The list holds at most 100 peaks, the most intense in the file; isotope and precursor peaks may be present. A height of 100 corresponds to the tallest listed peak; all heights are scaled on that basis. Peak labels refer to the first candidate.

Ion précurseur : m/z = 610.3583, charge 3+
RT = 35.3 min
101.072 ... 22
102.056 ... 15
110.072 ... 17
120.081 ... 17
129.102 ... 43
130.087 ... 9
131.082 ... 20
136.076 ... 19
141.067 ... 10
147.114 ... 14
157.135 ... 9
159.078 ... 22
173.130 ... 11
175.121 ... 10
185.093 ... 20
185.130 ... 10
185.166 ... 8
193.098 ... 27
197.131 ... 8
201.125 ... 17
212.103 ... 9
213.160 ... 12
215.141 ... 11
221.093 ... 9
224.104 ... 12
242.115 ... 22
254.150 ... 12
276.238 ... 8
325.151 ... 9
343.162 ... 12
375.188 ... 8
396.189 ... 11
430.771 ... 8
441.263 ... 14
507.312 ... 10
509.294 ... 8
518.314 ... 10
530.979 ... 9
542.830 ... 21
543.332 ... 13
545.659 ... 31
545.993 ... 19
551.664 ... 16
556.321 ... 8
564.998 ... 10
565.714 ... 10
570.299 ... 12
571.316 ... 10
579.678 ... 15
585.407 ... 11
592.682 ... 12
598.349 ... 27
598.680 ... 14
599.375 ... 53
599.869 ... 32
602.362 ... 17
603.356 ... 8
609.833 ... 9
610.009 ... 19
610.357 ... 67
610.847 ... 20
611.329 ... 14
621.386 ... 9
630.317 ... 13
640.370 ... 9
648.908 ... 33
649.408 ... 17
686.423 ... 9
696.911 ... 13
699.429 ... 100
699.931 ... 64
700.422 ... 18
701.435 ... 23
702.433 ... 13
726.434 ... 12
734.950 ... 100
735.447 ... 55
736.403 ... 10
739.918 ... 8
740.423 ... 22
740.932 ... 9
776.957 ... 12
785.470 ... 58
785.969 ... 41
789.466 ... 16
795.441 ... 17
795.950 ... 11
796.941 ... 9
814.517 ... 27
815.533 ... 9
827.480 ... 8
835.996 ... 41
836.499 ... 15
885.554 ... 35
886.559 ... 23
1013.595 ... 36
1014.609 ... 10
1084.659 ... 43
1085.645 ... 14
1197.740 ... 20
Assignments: [(734.950, "y14++"), (699.429, "y13++"), (610.357, "precursor+++"), (699.931, "y13++ isotope"), (785.470, "y15++"), (735.447, "y14++ isotope"), (599.375, "y11++"), (1084.659, "y10+"), (129.102, "y1-H2O+"), (835.996, "y16++"), (785.969, "y15++ isotope"), (885.554, "y8+"), (648.908, "y12++"), (814.517, "y7+"), (886.559, "y8+ isotope"), (701.435, "y6+"), (101.072, "imm(Q)"), (242.115, "b3-H2O+"), (159.078, "b2+"), (542.830, "y10++"), (1197.740, "y11+"), (131.082, "a2+"), (201.125, "int. TV"), (602.362, "y5+"), (649.408, "y12++ isotope"), (102.056, "imm(E)"), (836.499, "y16++ isotope"), (147.114, "y1+"), (543.332, "y10++ isotope"), (702.433, "y6+ isotope"), (343.162, "b4-H2O+"), (726.434, "y14-NH3++"), (213.160, "int. VL"), (776.957, "y15-NH3++"), (173.130, "int. TV-CO"), (141.067, "b2-H2O+"), (507.312, "y9++"), (185.130, "int. LA"), (157.135, "int. LA-CO"), (130.087, "y1-NH3+"), (375.188, "int. TTTA"), (827.480, "y16-NH3++"), (185.166, "int. VL-CO")]
Putative peptide: GTTTATVLAQAIVREGLK
Reliability: secure
Molecular formula: C79H141N23O26 | Calculated mass: 1828.0418 Da | Intensity explained: 60% | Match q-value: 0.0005 | Residues whose order the peaks leave open: G1-T2, R14-L17

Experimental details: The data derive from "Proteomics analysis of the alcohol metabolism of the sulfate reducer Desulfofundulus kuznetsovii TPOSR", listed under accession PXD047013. Source species: Desulfofundulus sp. TPOSR. Conditions of this sample: strain: TPOSR (DSM 110707); genome: GCF_011393055.1; material: cells; treatment: lactate (20 mM) as electron donor; time: mid-exponential phase. Proteins were digested with trypsin. Fragmentation by HCD; spectra measured on Orbitrap Exploris 480.